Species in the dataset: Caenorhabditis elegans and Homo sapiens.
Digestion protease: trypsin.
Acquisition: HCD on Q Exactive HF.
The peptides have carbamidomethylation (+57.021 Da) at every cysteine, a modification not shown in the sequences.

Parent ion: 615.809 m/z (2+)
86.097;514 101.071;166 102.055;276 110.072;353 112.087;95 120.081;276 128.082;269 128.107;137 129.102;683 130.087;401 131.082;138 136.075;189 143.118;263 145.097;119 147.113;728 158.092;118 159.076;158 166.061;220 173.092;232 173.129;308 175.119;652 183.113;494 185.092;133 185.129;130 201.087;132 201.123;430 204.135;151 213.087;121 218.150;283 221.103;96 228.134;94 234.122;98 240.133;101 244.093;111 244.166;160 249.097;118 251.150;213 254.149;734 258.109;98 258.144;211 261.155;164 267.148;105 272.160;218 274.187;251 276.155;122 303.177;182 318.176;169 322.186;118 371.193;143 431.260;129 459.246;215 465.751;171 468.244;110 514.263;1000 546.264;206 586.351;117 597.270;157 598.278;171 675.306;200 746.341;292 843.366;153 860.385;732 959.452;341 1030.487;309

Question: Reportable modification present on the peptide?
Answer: None.

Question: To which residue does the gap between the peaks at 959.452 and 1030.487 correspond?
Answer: The spacing comes out at 71.035. That corresponds to alanine (A), residue mass 71.037.

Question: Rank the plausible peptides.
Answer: {"VTAVNAENEQR": 0.99}

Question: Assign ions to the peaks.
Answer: 254.15: b3-H2O, 860.39: y7, 175.12: y1, 183.11: b2-H2O, 201.12: b2, 959.45: y8, 1030.49: y9, 173.13: a2, 746.34: y6, 102.06: imm E, 272.16: b3, 546.26: y4, 675.31: y5, 303.18: y2, 101.07: imm Q, 244.17: a3, 843.37: y7-NH3, 158.09: y1-NH3, 468.24: b5-NH3, 112.09: imm R-NH3